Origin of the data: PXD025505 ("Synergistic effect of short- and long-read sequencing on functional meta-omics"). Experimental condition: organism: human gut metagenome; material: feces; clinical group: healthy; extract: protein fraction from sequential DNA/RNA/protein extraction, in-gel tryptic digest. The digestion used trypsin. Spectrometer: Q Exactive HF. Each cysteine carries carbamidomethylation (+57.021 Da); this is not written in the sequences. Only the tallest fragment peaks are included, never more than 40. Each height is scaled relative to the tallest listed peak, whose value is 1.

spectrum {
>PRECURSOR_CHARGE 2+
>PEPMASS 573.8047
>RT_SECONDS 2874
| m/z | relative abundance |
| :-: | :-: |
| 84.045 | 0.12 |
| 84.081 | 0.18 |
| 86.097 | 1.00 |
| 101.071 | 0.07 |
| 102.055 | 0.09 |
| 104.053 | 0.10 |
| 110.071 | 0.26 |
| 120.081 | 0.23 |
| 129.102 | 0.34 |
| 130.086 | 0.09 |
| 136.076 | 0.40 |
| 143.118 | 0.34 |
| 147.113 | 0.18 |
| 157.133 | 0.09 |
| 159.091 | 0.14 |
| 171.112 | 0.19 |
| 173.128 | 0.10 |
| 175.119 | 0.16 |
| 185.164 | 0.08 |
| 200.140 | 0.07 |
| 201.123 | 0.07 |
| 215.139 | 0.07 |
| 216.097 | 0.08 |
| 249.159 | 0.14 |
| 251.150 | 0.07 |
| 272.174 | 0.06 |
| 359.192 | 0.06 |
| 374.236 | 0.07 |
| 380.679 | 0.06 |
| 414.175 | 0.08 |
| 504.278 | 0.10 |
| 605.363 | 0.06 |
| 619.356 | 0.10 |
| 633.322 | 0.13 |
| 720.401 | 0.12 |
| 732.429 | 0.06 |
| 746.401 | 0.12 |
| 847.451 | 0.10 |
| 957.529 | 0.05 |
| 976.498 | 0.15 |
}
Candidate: AVETLEDTLR
Estimated confidence: 99%
Mods: none
Calculated monoisotopic mass: 1145.5928 Da
Intensity explained: 42%
Backbone bonds with an ion: 6 of 9
Precursor neutral mass: 1145.595 Da
Order not shown by the fragments: A1-V2, D7-L9
Ion assignments: 84.045 is immonium E-H2O; 86.097 is immonium L/I; 102.055 is immonium E; 143.118 is a2; 171.112 is b2; 175.119 is y1; 504.278 is y4; 633.322 is y5; 746.401 is y6; 847.451 is y7; 976.498 is y8